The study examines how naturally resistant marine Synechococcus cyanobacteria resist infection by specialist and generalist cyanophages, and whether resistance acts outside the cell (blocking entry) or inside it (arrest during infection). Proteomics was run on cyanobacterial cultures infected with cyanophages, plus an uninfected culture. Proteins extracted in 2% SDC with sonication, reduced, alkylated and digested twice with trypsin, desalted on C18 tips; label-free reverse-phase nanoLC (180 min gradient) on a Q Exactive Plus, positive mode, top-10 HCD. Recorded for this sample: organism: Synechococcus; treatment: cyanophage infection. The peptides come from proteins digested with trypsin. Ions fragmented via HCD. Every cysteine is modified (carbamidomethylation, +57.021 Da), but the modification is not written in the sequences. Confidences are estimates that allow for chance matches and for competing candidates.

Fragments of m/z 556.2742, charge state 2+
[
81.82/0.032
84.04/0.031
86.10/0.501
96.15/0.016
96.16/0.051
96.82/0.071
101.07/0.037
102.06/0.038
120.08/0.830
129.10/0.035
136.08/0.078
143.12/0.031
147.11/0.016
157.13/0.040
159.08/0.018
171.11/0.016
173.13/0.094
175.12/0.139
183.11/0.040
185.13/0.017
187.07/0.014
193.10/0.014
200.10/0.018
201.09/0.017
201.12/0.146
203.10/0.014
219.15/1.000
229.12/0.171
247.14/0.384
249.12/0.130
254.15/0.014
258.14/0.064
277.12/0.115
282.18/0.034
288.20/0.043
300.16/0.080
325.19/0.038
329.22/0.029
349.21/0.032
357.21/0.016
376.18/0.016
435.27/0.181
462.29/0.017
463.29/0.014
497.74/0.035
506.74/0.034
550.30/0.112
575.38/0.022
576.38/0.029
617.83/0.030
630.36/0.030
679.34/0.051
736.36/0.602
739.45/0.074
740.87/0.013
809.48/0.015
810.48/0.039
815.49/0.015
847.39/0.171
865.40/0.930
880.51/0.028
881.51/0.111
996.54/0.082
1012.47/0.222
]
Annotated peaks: 84.04 is imm E-H2O | 86.10 is imm L/I | 102.06 is imm E | 120.08 is imm F | 159.08 is internal EG-CO | 175.12 is y1 | 187.07 is internal EG | 219.15 is a2 | 247.14 is b2 | 249.12 is internal FE-CO | 277.12 is internal FE | 288.20 is y2 | 376.18 is b3 | 435.27 is y3 | 497.74 is y8-H2O(2+) | 506.74 is y8(2+) | 550.30 is y4 | 679.34 is y5 | 736.36 is y6 | 847.39 is y7-H2O | 865.40 is y7 | 1012.47 is y8
Candidate peptides:
* VFEGEDFLR: high
Modified residues: none
Monoisotopic mass: 1110.5346 Da
Intensity explained: 76%
Backbone bonds with an ion: 8 of 8
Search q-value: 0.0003
Neutral mass: 1110.534 Da
Likely co-fragmented peptide: IDAAYLLTTK (2+, m/z 554.82): 147.11 is y1 | 229.12 is b2 | 300.16 is b3 | 349.21 is y3 | 462.29 is y4 | 809.48 is y7 | 880.51 is y8